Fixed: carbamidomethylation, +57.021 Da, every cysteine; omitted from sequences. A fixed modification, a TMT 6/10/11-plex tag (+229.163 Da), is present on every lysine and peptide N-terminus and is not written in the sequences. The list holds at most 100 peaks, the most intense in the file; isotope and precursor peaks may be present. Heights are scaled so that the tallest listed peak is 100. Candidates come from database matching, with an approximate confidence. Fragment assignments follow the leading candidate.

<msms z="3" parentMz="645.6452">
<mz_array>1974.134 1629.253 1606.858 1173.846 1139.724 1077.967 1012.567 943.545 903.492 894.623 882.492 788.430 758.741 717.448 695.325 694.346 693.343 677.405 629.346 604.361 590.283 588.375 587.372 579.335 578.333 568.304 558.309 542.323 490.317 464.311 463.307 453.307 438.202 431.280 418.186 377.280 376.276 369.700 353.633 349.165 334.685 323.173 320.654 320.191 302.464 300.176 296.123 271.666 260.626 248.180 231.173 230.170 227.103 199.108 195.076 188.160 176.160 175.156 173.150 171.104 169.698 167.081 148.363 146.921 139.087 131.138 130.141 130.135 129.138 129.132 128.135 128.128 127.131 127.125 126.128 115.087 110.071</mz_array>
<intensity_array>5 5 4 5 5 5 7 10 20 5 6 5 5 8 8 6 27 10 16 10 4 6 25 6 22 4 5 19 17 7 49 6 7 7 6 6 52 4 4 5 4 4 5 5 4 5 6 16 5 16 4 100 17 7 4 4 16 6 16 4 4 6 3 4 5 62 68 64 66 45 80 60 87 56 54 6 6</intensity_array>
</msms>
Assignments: 376.28 y1, 463.31 y2, 578.33 y3, 677.41 y4, 230.17 tag ion, 126.13 reporter ion, 127.13 reporter ion, 127.13 reporter ion, 128.13 reporter ion, 128.14 reporter ion, 129.13 reporter ion, 129.14 reporter ion, 130.14 reporter ion, 130.14 reporter ion, 131.14 reporter ion, 231.17 tag ion 13C, 377.28 y1 13C, 464.31 y2 13C, 579.34 y3 13C
First choice: S(ph)KRS(ph)T(ph)VDSK, strong
Mods: phosphorylation on S1, phosphorylation on S4 and phosphorylation on T5; Chemical formula: C64[13C]12H137N17[15N]3O31P3; Precursor mass error: -7.6 ppm; Explained intensity: 66%; Source protein: Protein GPR107 (GPR107, Q5VW38); Residues: 180-188; Observed mass: 1933.914 Da; Order taken from the database: S1-T5

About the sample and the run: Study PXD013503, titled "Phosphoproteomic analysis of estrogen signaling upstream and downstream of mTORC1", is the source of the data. Species: Homo sapiens. Conditions of this sample: strain: MCF-7; material: cells; mixed conditions: estrogen; estrogen plus rapamycin. Recorded on Q Exactive.